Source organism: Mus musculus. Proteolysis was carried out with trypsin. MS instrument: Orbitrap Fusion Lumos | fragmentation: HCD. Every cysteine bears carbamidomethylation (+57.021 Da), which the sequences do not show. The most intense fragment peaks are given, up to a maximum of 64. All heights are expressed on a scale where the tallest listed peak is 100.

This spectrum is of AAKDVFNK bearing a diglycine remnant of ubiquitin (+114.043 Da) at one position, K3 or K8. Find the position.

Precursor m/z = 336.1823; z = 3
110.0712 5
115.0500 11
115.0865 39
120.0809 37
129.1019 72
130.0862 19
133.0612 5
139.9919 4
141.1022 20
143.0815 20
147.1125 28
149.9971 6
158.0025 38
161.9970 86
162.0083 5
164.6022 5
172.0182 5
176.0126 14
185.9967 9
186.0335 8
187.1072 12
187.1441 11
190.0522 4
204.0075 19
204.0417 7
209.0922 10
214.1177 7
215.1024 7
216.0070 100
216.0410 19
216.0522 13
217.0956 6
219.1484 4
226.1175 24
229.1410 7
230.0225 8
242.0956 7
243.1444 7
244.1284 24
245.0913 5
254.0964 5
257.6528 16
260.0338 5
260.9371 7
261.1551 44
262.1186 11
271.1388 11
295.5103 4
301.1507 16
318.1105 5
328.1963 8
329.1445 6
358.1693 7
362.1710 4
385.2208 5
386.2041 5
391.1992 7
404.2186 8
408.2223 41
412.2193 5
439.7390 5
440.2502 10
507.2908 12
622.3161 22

The answer is K3, corresponding to AAK[+114.0429]DVFNK. The modification must be on K3, not on K8, to fit y1 at 147.1125, y3 at 408.2223 and y5 at 622.3161.

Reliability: almost certain
Fragment matches: 115.09 -> a2, 120.08 -> Imm-F, 129.10 -> y1-H2O, 130.09 -> y1-NH3, 143.08 -> b2, 147.11 -> y1, 243.14 -> y2-H2O, 244.13 -> y2-NH3, 261.16 -> y2, 362.17 -> internal-DVF, 385.22 -> b3, 391.20 -> y3-NH3, 408.22 -> y3, 507.29 -> y4, 622.32 -> y5